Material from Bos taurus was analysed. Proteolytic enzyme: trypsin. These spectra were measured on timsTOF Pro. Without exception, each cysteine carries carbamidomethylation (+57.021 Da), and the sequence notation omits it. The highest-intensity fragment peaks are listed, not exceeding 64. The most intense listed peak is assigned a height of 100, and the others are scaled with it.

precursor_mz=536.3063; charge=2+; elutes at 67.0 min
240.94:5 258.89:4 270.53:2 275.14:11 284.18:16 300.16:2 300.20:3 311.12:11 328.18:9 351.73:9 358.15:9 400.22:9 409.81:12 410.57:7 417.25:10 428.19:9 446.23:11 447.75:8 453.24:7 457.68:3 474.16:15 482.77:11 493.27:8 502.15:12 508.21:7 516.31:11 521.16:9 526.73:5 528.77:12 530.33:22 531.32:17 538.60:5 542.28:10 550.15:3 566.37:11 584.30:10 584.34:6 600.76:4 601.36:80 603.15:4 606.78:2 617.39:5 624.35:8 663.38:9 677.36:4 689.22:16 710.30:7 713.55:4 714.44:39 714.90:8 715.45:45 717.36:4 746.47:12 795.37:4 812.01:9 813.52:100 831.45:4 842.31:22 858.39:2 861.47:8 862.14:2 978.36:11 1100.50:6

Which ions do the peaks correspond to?
417.25: y3+ +LER
530.33: y4+ +L
601.36: y5+ +A
714.44: y6+ +L
813.52: y7+ +V
542.28: b5+
400.22: y3-NH3+
584.34: y5-NH3+
453.24: b4-H2O+

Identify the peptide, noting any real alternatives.
EEVLALLER
Probability: 0.99

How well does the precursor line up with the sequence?
The theoretical value, m/z 536.3059, yields a relative error of +0.8 ppm.

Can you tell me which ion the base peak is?
Identity of m/z 813.52: y7+ - the last 7 residues (VLALLER), charge 1+.